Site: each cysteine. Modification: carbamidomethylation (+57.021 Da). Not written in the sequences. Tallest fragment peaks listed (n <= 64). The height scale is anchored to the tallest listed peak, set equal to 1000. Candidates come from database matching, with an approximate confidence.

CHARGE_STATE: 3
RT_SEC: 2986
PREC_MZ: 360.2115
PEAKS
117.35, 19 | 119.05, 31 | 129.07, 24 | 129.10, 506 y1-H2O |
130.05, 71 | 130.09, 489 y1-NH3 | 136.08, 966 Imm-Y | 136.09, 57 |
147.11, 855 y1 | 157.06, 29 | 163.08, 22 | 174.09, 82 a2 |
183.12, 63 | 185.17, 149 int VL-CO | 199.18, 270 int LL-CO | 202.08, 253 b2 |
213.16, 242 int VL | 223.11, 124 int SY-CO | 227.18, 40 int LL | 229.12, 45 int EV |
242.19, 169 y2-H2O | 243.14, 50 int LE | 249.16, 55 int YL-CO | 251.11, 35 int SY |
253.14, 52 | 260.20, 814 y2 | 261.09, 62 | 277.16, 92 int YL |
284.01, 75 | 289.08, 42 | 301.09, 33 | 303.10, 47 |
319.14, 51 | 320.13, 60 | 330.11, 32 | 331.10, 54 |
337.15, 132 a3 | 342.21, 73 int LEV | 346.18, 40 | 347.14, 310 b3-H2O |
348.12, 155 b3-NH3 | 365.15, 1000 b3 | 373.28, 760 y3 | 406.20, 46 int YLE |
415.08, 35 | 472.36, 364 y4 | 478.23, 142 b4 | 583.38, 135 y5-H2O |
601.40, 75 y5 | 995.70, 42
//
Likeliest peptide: NSYLEVLLK
Confidence: high, 99%
Other contenders: none
Precursor mass error: +5.2 ppm; Intensity explained: 90%; Measured neutral mass: 1077.613 Da; Residues whose order the peaks leave open: N1-S2

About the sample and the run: This sample is of Homo sapiens origin. Peptides were generated by digestion with trypsin. Fragmentation technique: HCD.